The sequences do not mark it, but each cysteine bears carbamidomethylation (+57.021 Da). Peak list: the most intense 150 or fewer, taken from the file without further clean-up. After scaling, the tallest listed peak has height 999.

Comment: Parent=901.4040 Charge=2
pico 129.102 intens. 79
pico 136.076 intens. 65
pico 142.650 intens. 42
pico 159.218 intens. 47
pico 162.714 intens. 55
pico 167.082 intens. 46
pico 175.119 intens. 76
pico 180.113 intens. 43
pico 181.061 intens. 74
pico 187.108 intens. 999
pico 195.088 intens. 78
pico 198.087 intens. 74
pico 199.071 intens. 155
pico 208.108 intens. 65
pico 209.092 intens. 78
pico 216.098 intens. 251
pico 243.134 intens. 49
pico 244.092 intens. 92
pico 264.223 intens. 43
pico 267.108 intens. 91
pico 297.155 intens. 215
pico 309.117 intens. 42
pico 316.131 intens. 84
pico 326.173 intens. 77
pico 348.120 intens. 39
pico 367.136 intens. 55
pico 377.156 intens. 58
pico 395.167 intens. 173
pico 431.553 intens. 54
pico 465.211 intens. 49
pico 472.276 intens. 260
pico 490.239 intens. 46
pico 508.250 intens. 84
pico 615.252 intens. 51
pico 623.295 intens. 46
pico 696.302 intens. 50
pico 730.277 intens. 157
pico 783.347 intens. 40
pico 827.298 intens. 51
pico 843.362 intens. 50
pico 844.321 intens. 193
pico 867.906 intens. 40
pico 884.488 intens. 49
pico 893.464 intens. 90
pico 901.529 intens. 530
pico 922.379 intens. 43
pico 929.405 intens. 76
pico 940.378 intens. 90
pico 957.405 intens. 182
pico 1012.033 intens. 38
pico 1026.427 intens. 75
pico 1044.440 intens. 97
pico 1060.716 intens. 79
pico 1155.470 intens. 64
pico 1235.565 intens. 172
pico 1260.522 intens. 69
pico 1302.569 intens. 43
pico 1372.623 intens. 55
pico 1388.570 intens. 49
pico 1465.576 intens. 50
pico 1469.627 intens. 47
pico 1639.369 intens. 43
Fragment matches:
y2: 187.11
b2: 244.09
b5: 615.25
b6: 730.28
b7: 844.32
b8: 957.41
b9: 1044.44
b11: 1260.52
b12: 1388.57
y3-18: 297.16
b7-17: 827.30
b8-17: 940.38
b9-18: 1026.43
b10-18: 1155.47
b13-18: 1469.63
a2: 216.10
a8: 929.41
int HDN: 367.14
Ranking:
1. NESFHDNLSESQVQPA | 99%
Modifications: none | Chemical formula: C75H112N22O30 | Calculated mass: 1800.7915 Da | Explained intensity: 44% | Bond coverage: 9 of 15 | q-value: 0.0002 | Taxon: Saccharomyces cerevisiae

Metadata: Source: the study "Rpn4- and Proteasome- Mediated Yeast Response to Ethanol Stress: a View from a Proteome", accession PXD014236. Sample source (organism): Saccharomyces cerevisiae. The sample: medium: YPD. Digestion: trypsin. Which instrument? Q Exactive HF.